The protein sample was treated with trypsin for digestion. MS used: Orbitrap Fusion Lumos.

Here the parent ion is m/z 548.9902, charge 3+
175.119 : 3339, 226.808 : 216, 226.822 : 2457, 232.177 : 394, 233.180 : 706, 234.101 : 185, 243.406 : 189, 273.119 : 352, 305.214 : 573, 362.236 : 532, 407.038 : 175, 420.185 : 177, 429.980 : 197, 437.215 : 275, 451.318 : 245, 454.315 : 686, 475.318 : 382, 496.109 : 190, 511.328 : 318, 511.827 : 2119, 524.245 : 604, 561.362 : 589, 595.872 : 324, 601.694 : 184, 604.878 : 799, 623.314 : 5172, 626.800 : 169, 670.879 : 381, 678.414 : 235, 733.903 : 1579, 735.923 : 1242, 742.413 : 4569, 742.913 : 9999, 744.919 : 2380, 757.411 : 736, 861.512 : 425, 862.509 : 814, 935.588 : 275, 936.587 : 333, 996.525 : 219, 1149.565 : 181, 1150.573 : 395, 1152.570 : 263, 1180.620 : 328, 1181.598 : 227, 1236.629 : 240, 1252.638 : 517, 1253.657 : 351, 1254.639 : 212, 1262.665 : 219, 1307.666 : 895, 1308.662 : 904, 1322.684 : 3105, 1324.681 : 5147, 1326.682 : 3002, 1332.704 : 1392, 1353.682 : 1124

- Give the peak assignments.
  175.119 y1+, 437.215 y3+, 524.245 y4+, 623.314 y5+, 362.236 b1+, 475.318 b2+, 454.315 b3++, 511.827 b4++, 561.362 b5++, 604.878 b6++, 678.414 b7++, 735.923 b8++, 273.119 y2-NH3+, 420.185 y3-NH3+, 595.872 b6-H2O++, 305.214 intact tag

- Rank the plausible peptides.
  * (+304.21)-GIK(+304.21)DVSFDR (0.99)

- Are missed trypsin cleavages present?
  Yes, 1: after K3.

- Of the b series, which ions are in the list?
  b1, b2, b3, b4, b5, b6, b7 and b8.

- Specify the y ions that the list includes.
  y1, y3, y4 and y5.

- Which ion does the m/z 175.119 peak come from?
  m/z 175.119 = y1+; the last residue (R), charge 1+.